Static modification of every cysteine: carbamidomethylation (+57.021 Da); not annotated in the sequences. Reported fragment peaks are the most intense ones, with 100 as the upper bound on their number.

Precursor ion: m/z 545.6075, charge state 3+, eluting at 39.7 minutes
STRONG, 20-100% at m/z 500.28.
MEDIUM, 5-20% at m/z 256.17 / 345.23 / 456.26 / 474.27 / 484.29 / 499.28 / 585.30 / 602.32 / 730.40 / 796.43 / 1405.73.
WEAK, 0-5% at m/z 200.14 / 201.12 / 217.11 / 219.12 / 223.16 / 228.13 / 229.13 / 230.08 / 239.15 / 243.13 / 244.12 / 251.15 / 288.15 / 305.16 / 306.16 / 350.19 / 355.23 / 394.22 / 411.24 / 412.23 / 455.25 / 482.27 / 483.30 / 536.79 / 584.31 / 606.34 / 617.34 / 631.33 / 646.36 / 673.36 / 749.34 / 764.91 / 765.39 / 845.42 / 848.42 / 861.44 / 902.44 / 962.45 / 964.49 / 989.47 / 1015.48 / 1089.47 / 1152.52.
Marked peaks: 345.23 = y3, 474.27 = y4, 602.32 = y5, 673.36 = y6, 730.40 = y7, 845.42 = y8, 902.44 = y9, 989.47 = y10, 1152.52 = y11, 256.17 = b3, 355.23 = b4, 483.30 = b5, 646.36 = b6, 962.45 = b10, 456.26 = y4-H2O, 584.31 = y5-H2O, 585.30 = y5-NH3, 1015.48 = b11-H2O
Candidates, best first: {"VGVVQYSGDGAQEAVR": "99%"}
PTMs: none
Elemental formula: C69H111N21O25
Calculated mass: 1633.8060 Da
Bonds covered: 11 of 15
Measured neutral mass: 1633.801 Da
Order not fixed by the main ion series: V1-V3, A14-R16

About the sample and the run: The specimen is from Oncorhynchus mykiss. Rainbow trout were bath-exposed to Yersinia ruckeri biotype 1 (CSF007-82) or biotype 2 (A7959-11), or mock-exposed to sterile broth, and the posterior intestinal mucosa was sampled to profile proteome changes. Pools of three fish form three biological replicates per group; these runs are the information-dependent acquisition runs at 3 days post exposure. Sample conditions: material: posterior intestinal mucosa; treatment: mock exposure (sterile tryptic soya broth); time: 3 days post exposure; extract: FASP tryptic digest. Protease: trypsin. Spectrometer: TripleTOF 5600.